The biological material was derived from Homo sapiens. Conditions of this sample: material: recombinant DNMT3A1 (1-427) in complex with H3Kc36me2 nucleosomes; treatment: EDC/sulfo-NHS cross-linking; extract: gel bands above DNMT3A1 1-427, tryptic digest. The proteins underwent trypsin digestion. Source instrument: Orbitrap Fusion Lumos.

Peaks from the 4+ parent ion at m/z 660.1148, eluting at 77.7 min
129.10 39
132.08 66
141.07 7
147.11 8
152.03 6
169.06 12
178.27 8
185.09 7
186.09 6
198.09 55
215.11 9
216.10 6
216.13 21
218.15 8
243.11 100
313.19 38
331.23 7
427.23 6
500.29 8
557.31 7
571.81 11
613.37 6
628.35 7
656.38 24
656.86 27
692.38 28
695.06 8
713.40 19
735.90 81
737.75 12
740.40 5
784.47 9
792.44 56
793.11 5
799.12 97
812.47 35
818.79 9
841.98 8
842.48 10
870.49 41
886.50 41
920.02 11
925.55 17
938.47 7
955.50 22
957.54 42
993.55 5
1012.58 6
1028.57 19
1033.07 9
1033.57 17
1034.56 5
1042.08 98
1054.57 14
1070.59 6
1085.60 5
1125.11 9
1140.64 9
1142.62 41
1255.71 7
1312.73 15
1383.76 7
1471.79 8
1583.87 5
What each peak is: y1 +K = 147.11, y2 +A = 218.15, y3 +L = 331.23, y8 = 886.50, y9 +A = 957.54, y10 +A = 1028.57, y11 +N = 1142.62, y11²⁺ = 571.81, y12 +I = 1255.71, y12²⁺ = 628.35, y13 +G = 1312.73, y13²⁺ = 656.86, y14 +A = 1383.76, y14²⁺ = 692.38, y15²⁺ +S = 735.90, y16 +L = 1583.87, y16²⁺ = 792.44, y17²⁺ +V = 841.98, y18²⁺ +G = 870.49, y19²⁺ +V = 920.02, y20²⁺ +F = 993.55, y21²⁺ +P = 1042.08, y21³⁺ = 695.06, y22³⁺ +K = 737.75, y24³⁺ +PS = 799.12, b2 +(cam)-GQ = 243.11, b9 = 955.50, b10 +V = 1054.57, y1-H2O = 129.10, y21-H2O²⁺ = 1033.07, y21-NH3²⁺ = 1033.57, y23-H2O²⁺ = 1140.64, b9-NH3 = 938.47, a2 = 215.11, int PS = 185.09, int NA = 186.09, int SAG-H2O = 198.09, int SAG = 216.10, int SK = 216.13, int PSK = 313.19, int SPNK = 427.23, int PFVGV = 500.29, int PSKPF = 557.31, int PFVGVL = 613.37, int PSKPFV = 656.38, y17²⁺ iso1 = 842.48
Top candidate: (cam)-GQPSKPFVGVLSAGINAASPNKELAK - less likely; alternatively GQPSK(cam)PFVGVLSAGINAASPNKELAK - less likely
Too few site-determining ions to place the modification firmly.
Precursor neutral mass: 2636.430 Da